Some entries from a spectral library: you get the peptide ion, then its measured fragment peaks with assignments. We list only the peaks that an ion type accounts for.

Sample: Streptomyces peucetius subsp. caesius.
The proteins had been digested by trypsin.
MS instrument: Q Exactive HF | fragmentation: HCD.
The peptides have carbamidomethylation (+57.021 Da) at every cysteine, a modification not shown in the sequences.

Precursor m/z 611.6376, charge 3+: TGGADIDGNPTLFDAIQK
129.103	57	y1-18
130.087	20	y1-17
131.082	49	a2
147.113	24	y1
159.077	73	b2
216.098	100	b3
244.092	32	internal-GAD
257.161	54	y2-18
258.144	78	y2-17
275.171	68	y2
300.155	37	internal-ADI
301.116	40	internal-GGAD
334.140	54	internal-FDA
384.151	46	b5-18
388.258	28	y3
402.164	57	b5
447.226	27	internal-LFDA
459.291	49	y4
574.318	72	y5
645.326	22	internal-PTLFDA
721.390	96	y6
783.333	23	b9-18
784.312	26	b9-17
834.475	75	y7
935.532	33	y8
1014.554	41	y9-18
1032.567	40	y9
Posterior probability: 0.90